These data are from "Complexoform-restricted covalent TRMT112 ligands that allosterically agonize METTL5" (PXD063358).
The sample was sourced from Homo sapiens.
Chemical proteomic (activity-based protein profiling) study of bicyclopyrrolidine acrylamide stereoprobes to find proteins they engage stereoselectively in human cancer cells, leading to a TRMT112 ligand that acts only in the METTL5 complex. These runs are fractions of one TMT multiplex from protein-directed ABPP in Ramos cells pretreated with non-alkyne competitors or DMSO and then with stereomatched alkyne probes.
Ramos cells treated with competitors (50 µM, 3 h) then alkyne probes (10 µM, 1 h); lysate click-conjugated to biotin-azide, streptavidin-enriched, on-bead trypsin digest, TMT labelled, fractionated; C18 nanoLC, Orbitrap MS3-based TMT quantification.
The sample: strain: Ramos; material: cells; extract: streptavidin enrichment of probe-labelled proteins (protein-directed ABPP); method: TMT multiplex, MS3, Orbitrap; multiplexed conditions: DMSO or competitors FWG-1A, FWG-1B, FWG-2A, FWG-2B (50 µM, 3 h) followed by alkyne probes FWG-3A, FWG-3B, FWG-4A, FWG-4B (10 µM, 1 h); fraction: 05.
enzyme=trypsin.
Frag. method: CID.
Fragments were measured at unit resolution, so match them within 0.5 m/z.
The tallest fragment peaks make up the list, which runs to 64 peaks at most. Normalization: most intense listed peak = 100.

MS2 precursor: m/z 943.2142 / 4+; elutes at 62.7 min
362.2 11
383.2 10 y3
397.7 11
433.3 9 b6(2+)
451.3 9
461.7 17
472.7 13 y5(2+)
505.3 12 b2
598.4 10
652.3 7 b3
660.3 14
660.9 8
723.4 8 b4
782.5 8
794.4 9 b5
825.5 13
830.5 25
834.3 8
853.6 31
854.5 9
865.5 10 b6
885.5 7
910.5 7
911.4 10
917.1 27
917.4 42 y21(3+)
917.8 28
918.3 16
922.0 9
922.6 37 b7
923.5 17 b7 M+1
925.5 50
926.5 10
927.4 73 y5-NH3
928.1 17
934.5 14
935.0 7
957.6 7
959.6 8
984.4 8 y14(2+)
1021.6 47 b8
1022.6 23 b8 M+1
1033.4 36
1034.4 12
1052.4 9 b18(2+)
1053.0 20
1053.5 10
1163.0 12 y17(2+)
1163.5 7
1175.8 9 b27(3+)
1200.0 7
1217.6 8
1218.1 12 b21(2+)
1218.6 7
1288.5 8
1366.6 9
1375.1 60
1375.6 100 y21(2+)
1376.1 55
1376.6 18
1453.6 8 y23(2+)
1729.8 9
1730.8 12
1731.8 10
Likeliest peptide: [TMTpro]-SIM[Oxidation]AAAGVPVVEGYHGEDQSDQC[Trioxidation]LK[TMTpro]EHAR (75%)
Precursor neutral mass: 3768.828 Da